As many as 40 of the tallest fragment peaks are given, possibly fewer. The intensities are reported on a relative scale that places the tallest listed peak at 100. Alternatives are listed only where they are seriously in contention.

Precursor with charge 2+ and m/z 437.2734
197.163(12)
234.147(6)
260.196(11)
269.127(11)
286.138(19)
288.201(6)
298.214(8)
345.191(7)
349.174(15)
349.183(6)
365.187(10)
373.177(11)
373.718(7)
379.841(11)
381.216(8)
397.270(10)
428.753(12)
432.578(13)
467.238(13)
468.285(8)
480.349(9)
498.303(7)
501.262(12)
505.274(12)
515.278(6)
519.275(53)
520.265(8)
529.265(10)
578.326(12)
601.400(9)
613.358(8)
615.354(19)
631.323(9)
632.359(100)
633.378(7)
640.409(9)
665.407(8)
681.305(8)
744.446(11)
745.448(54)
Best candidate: KIIGIDSK
How sure: 0.95
Modifications: none
Formula: C39H72N10O12
Monoisotopic mass: 872.5331 Da
Protein's organism: Flavobacterium johnsoniae
Measured neutral mass: 872.532 Da
Annotated peaks:
234.147: y2
286.138: int GID
349.174: y3
373.177: int GIDS
428.753: prec-NH3 2+
501.262: y5-H2O
519.275: y5
632.359: y6
640.409: b6
745.448: y7

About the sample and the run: The sample was taken from Flavobacterium johnsoniae. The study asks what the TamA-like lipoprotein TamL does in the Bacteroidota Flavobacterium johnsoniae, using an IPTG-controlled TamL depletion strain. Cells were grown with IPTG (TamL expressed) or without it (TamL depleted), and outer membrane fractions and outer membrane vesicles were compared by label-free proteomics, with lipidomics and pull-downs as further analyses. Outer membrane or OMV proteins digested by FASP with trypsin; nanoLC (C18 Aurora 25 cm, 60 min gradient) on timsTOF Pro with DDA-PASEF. Peptides were generated by digestion with trypsin. Mass spectrometer used: timsTOF Pro.